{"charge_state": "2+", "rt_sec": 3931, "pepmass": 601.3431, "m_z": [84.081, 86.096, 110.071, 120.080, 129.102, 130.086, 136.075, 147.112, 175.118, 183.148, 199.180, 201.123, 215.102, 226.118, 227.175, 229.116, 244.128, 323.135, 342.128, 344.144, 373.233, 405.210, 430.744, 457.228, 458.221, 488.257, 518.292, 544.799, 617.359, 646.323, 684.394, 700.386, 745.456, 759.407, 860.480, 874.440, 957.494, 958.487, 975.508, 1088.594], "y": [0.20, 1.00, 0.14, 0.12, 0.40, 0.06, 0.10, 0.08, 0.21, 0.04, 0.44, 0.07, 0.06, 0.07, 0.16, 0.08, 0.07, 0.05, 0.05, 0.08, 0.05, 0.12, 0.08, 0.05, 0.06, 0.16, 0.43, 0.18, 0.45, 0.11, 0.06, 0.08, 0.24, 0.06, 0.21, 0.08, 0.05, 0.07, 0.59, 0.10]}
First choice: LLDDKVLTER [almost certain, 99%]
Elemental formula: C52H92N14O18 | Precursor mass error: +0.2 ppm | Intensity explained: 77% | Backbone bonds with an ion: 8 of 9 | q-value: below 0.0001
Marked peaks: 84.08: imm(K-NH3); 86.10: imm(L/I); 175.12: y1; 199.18: a2; 201.12: int. LD-CO; 227.18: b2; 229.12: int. LD; 244.13: int. DK; 344.14: int. LDD; 373.23: y6++; 405.21: y3; 430.74: y7++; 457.23: b4; 458.22: int. DDKV; 488.26: y8++; 518.29: y4; 544.80: y9++; 617.36: y5; 684.39: b6; 745.46: y6; 860.48: y7; 957.49: y8-H2O; 958.49: y8-NH3; 975.51: y8; 1088.59: y9

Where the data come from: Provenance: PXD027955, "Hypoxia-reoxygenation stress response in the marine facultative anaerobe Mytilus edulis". Source organism: Mytilus edulis. The sample: material: digestive gland mitochondria; extract: phosphoprotein enrichment; treatment: normoxic control. Protease for the digest: trypsin. Source instrument: Q Exactive.